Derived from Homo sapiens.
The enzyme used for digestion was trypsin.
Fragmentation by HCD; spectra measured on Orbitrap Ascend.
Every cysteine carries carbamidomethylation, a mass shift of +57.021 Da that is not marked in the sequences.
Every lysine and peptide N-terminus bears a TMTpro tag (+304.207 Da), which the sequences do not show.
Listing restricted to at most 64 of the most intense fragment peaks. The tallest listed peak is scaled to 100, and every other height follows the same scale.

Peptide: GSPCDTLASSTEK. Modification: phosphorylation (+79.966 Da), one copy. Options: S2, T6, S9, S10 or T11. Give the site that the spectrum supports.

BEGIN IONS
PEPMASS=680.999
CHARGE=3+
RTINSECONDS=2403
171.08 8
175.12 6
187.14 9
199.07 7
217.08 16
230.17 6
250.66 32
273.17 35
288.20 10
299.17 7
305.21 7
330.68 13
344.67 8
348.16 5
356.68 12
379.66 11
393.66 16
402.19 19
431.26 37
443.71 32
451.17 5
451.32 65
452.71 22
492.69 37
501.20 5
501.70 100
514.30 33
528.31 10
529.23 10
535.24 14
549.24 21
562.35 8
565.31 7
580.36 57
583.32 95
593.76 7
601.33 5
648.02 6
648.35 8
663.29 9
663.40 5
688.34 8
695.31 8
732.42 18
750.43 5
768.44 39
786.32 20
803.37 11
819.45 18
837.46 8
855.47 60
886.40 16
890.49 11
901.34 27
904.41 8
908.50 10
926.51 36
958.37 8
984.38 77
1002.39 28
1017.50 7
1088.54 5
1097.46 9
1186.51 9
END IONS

Compatible with b2 at 529.23, b4 at 786.32 and b5 at 901.34: S2. Not compatible: T6. Ion evidence (y5 at 855.47, y6 at 926.51 and b6 at 1002.39) fits S2, not S9. For y4 at 768.44, y5 at 855.47 and y6 at 926.51, S2 gives a match and placement on S10 gives none. Site: S2. Peptide: GS(ph)PCDTLASSTEK.

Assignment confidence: 0.99
Explained peaks: b6-H2O = 984.38 | y1 = 451.32 | y5 = 855.47 | y2 = 580.36 | y4 = 768.44 | b2-H3PO4 = 431.26 | y6 = 926.51 | b6 = 1002.39 | b5 = 901.34 | b4 = 786.32 | int. DT = 217.08 | b5-H3PO4 = 803.37 | b3-H3PO4 = 528.31 | y6-H2O = 908.50 | b2 = 529.23 | b7-H2O = 1097.46 | b8 = 1186.51 | y5-H2O = 837.46 | b6-H3PO4 = 904.41 | b4-H3PO4 = 688.34 | y2-H2O = 562.35 | b7-H3PO4 = 1017.50 | int. DT-H2O = 199.07 | whole tag = 305.21 | y4-H2O = 750.43 | y3-H2O = 663.40 | b8-H3PO4 = 1088.54